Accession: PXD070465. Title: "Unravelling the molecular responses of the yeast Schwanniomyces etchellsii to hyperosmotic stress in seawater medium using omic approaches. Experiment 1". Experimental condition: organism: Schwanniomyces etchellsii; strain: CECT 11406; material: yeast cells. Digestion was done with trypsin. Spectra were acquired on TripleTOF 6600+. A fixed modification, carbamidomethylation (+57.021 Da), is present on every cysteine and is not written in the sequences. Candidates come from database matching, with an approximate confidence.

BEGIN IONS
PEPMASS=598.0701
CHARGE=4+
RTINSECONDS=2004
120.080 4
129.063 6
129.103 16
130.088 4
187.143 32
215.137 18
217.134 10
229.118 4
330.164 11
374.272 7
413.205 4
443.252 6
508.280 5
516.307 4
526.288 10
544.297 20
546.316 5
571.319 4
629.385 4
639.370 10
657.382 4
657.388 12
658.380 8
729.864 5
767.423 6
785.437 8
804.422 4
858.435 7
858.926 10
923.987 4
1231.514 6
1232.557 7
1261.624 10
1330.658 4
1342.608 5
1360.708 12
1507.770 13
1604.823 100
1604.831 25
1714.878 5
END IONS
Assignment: TLIDTLQPFVDSLREDGDVKK (99%)
Chemical formula: C105H173N27O36
Intensity explained: 55%
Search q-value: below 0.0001
Precursor neutral mass: 2388.251 Da
Order not fixed by the main ion series: T1-L2, I3-D4, D11-D16, G17-D18, V19-K21
Ions assigned: 120.080: immonium F, 129.103: y1-H2O, 130.088: y1-NH3, 187.143: a2, 215.137: b2, 229.118: internal ID, 330.164: internal IDT, 374.272: y3, 443.252: b4, 526.288: b5-H2O, 544.297: b5, 546.316: y5, 629.385: a6, 639.370: b6-H2O, 657.382: b6, 767.423: b7-H2O, 785.437: b7, 858.435: y15-NH3^2, 1261.624: y11, 1360.708: y12, 1507.770: y13, 1604.831: y14, 1714.878: y15-H2O